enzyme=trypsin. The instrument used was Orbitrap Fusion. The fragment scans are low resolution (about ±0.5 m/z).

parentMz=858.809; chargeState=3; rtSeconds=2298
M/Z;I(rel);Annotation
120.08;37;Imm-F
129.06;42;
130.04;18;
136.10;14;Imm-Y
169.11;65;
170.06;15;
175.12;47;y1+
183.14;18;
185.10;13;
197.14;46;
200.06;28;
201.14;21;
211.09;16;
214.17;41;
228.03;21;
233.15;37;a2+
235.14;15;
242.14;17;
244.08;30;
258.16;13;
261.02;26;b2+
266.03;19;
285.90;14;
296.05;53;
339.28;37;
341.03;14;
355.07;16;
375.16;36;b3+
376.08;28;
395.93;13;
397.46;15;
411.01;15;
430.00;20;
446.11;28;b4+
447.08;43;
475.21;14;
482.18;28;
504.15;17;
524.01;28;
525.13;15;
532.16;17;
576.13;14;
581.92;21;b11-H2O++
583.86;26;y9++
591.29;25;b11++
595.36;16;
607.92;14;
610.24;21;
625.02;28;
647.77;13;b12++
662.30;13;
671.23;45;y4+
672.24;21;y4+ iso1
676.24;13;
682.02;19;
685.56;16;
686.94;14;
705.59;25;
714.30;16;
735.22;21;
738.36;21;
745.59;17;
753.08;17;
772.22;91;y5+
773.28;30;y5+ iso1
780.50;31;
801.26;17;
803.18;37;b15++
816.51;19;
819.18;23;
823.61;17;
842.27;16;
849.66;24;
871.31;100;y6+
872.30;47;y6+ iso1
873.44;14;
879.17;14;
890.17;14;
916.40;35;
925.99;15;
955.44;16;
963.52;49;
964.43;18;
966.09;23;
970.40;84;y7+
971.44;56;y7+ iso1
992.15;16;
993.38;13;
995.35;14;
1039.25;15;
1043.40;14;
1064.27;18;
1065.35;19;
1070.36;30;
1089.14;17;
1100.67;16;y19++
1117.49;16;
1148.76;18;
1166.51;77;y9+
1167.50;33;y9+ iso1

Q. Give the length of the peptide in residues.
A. The peptide has 22 residues.

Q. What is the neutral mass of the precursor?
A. A neutral mass of 2573.405 Da follows from (m/z − 1.00728) × 3.

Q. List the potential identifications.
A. LFNAPLKPLADLDPVVVTFWYR (confidence 99%)